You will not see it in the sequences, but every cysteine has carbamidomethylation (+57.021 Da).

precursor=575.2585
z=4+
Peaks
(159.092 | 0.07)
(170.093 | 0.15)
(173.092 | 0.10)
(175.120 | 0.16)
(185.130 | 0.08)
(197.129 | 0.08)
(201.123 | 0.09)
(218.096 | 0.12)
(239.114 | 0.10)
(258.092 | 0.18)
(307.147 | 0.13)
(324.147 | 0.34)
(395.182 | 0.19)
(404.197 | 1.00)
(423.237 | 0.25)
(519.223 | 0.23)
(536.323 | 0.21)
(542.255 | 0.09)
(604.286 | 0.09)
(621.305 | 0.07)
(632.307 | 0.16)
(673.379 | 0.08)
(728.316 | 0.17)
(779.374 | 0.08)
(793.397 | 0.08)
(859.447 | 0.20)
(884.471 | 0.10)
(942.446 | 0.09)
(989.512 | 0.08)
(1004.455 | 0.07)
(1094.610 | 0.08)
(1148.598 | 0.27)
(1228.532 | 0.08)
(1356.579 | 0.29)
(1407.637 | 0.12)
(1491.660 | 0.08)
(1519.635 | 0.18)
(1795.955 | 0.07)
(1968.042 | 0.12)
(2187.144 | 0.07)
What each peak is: 159.092 imm(W); 258.092 internal-PC; 307.147 y2; 324.147 b2; 395.182 b3; 404.197 y3; 519.223 y4; 542.255 b4; 604.286 y9++; 632.307 y5; 728.316 b6; 779.374 y6; 942.446 y7; 1228.532 b10; 1356.579 b11; 1407.637 y11; 1519.635 b12
Top hit: WHAFEGYAEHQYFIDPCK, probability 0.99
Theoretical neutral mass: 2297.0000 Da
Precursor mass error: +2.1 ppm
Matched intensity: 56%
Backbone bonds with an ion: 13 of 17
Order taken from the database: W1-H2, E5-G6, A8-E9, C17-K18

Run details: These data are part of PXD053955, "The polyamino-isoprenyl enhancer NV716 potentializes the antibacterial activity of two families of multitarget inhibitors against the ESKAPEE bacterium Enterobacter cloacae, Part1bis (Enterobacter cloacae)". The sample comes from Enterobacter cloacae. Digest: trypsin. The spectra were recorded on Q Exactive Plus. The software merged each recognised isotope cluster into one peak at charge 1.